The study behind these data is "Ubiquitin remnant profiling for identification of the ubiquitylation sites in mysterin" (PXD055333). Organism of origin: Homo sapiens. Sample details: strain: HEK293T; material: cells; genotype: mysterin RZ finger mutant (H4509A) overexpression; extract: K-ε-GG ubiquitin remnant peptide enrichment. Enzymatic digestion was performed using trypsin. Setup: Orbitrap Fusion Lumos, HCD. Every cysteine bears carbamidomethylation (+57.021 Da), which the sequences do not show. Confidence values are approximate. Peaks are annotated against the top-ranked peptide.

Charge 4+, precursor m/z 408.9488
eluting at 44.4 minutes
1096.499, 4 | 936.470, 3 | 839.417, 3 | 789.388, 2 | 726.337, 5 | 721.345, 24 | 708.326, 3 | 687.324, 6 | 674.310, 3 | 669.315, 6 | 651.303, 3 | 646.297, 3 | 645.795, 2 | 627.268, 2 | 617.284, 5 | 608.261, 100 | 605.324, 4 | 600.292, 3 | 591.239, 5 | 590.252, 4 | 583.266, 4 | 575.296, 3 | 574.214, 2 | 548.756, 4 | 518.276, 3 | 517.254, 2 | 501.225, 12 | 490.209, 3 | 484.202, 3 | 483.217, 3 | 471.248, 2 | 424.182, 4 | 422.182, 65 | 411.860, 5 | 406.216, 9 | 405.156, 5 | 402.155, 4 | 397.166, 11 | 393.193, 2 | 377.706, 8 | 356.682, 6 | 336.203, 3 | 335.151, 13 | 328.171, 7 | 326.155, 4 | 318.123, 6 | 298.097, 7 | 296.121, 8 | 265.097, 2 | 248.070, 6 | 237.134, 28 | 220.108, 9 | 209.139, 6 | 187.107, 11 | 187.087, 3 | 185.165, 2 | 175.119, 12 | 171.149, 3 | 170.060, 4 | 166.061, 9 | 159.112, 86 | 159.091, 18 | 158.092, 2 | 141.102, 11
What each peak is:
mz,ion
158.092,y1-NH3
159.091,W immonium
159.112,a2
175.119,y1
187.107,b2
209.139,internal VH-CO
237.134,internal VH
248.070,internal CS
296.121,y4-NH3^2
298.097,internal HC
318.123,y2-NH3
335.151,y2
336.203,internal VVH
397.166,internal VHC
405.156,y3-NH3
422.182,y3
490.209,internal CSK(+114.04)
583.266,b5
590.252,y4-H2O
591.239,y4-NH3
608.261,y4
627.268,internal HCSK(+114.04)
674.310,y9^2
721.345,y5
First choice: SVVHCSK(+114.04)IWSCR
Posterior probability: 99%
Formula: C68H109N23O20S2; Precursor error: +0.0 ppm; Matched intensity: 71%; Bond coverage: 8 of 11; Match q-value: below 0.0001; Source protein: E3 ubiquitin-protein ligase RNF213 (RNF213, Q63HN8); Location: 4733-4744; Order not shown by the fragments: S1-V2, H4-C5, S6-K7